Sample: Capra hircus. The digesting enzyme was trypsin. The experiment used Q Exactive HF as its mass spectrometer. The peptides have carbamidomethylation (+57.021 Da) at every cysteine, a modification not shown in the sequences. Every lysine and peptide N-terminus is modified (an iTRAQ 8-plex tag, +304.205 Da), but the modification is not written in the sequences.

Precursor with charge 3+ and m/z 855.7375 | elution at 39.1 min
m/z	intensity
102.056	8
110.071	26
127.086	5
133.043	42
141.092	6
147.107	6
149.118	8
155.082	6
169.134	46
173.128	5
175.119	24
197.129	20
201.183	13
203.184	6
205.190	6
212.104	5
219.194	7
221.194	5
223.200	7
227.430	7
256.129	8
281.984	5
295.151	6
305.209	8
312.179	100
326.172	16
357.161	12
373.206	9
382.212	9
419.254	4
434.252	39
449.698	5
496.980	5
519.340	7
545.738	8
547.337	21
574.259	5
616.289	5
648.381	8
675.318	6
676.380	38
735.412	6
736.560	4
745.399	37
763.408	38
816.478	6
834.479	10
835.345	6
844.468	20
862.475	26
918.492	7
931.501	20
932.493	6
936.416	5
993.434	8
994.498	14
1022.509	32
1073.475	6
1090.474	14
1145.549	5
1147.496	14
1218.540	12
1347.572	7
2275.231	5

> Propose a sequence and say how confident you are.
{"ELESVCPVEAGPGTCTFDHR": "high"}

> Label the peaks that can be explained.
312.179 y2
169.134 internal PV-CO
133.043 immonium C(cam)
434.252 b1
676.380 b3
763.408 b4
745.399 b4-H2O
1022.509 b6
110.071 immonium H
862.475 b5
175.119 y1
547.337 b2
197.129 internal PV
844.468 b5-H2O
326.172 internal PVE
1090.474 y9
1147.496 y10
1218.540 y11
357.161 internal VCP
545.738 y9++
648.381 a3
993.434 y8
305.209 cleaved tag
256.129 internal PGT
102.056 immonium E
519.340 a2
1347.572 y12
735.412 a4
155.082 internal GP
835.345 y6
295.151 y2-NH3
675.318 y5
127.086 internal GP-CO
936.416 y7
212.104 internal GPG
574.259 y10++

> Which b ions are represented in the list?
b1, b2, b3, b4, b5 and b6.

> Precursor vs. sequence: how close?
Error -1.4 ppm vs. calculated m/z 855.7387.

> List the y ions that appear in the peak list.
y1, y2, y5, y6, y7, y8, y9, y10, y11 and y12.

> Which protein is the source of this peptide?
2',5'-phosphodiesterase 12 (PDE12, A0A452EK59), residues 265 to 284.